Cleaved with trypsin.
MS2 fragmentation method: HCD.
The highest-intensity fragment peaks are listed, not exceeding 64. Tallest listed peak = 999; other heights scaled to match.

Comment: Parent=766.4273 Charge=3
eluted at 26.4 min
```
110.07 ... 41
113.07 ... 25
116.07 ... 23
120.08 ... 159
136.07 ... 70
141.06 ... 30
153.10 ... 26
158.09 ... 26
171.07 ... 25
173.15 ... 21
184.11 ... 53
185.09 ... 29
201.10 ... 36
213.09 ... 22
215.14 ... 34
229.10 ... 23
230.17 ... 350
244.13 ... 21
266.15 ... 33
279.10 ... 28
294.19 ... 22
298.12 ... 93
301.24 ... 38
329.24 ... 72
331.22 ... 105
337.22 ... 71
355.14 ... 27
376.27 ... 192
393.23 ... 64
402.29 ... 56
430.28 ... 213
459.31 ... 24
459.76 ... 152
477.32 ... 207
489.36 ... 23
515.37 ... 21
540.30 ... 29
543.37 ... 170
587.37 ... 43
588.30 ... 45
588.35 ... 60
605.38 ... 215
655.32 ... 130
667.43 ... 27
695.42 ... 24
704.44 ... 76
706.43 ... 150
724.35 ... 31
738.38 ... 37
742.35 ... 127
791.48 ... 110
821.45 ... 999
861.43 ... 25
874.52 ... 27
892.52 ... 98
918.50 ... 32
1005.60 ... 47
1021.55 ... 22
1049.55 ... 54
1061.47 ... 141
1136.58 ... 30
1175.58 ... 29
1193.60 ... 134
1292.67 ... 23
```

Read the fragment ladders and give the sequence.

The precursor m/z of 766.4273 at charge 3+ translates to a neutral mass of 2296.260 Da.

The y series goes from the C-terminus, and its starting value is water plus a proton (19.018):
y1 376.27: +357.25 = K(+229.16)
y2 477.32: +101.05 = T
y3 605.38: +128.06 = Q
y4 704.44: +99.06 = V
y5 791.48: +87.04 = S
y6 892.52: +101.04 = T
y7 1005.60: +113.08 = L/I
Delta mass, final y ion to intact peptide (MH+): 1291.67 = unidentified residues

b series, N-terminal residue first, counted from a proton (1.007):
b1 329.24: +328.23 = V with the terminal +229.16
b2 430.28: +101.04 = T
b3 543.37: +113.09 = L/I
b4 706.43: +163.06 = Y
b5 821.45: +115.02 = D
b6 918.50: +97.05 = P
b7 1049.55: +131.05 = M
b8 1136.58: +87.03 = S
b9 1193.60: +57.02 = G
b10 1292.67: +99.07 = V

The match is [TMT6plex]-VTLYDPMSGVLTSVQTK[TMT6plex] (calculated mass 2296.275 Da). Note that the steps do not separate L from I.

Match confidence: 99%
What each peak is:
m/z 376.27: y1
m/z 477.32: y2
m/z 605.38: y3
m/z 704.44: y4
m/z 791.48: y5
m/z 892.52: y6
m/z 1005.60: y7
m/z 329.24: b1
m/z 430.28: b2
m/z 543.37: b3
m/z 706.43: b4
m/z 821.45: b5
m/z 918.50: b6
m/z 1049.55: b7
m/z 1136.58: b8
m/z 1193.60: b9
m/z 1292.67: b10
m/z 459.31: y2-H2O
m/z 587.37: y3-H2O
m/z 588.35: y3-NH3
m/z 294.19: y3-H2O++
m/z 874.52: y6-H2O
m/z 1175.58: b9-H2O
m/z 301.24: a1
m/z 402.29: a2
m/z 515.37: a3
m/z 1021.55: a7
m/z 185.09: int. DP-CO
m/z 201.10: int. PM-CO
m/z 213.09: int. DP
m/z 215.14: int. TL
m/z 229.10: int. PM
m/z 244.13: int. SGV
m/z 279.10: int. YD
m/z 136.07: Imm-Y
m/z 230.17: cleaved tag